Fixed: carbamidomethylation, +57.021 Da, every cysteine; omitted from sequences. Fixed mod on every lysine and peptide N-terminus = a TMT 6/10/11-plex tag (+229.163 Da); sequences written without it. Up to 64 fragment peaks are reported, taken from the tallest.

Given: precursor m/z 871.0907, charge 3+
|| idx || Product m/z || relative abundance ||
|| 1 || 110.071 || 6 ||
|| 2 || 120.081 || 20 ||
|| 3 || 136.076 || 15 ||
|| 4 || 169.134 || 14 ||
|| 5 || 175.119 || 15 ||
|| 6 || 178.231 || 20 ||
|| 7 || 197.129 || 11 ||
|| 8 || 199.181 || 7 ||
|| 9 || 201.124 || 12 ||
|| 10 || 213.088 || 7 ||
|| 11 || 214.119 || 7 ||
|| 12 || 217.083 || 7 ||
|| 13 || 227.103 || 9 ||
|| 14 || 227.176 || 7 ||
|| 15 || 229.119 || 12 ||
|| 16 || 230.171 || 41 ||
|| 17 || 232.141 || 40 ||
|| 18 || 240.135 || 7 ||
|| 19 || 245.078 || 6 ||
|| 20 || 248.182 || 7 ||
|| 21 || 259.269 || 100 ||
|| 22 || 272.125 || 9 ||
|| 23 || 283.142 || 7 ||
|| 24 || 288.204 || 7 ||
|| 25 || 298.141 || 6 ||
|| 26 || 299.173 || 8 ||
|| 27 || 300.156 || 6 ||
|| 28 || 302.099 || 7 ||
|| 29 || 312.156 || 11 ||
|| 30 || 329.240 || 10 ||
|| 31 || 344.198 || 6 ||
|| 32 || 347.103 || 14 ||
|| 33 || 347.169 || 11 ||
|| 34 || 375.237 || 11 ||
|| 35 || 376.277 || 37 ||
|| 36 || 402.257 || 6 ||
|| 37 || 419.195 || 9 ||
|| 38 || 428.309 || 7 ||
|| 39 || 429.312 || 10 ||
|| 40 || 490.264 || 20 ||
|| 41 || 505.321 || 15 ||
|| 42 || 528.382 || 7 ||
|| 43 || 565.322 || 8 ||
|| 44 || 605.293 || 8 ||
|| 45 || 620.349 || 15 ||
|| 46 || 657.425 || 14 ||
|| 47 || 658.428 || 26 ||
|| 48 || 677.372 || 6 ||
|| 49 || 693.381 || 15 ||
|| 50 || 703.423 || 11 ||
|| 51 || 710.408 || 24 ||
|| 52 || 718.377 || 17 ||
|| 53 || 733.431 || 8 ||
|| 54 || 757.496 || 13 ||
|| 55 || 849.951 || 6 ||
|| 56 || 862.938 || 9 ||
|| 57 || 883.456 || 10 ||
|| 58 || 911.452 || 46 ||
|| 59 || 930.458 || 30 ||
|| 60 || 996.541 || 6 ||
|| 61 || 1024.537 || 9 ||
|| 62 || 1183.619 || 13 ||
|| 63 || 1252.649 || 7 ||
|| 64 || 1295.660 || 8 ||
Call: ATYQW[Dioxidation]LIDISDDPDLNDSLR - very likely
Mods: dioxidation on W5
Molecular formula: C111[13C]4H176N27[15N]O41
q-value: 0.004
Protein match: Protein CotJC (cotJC, Q45538)
Taxon: Bacillus subtilis
Order not fixed by the main ion series: A1-T2, I7-D8, I9-N16
Ions assigned: b5 911.45; whole tag 230.17; y4 490.26; y1 175.12; imm Y 136.08; b4 693.38; y3 375.24; a5 883.46; b6 1024.54; b3 565.32; b8 1252.65; y2 288.20; b2 402.26; a6 996.54

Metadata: Taxon: Bacillus subtilis PY79. Experimental condition: strain: PY79; material: mature spores; extract: high pH reversed-phase peptide fraction; fraction: 1. Digestion: trypsin. Acquisition instrument: Orbitrap Fusion.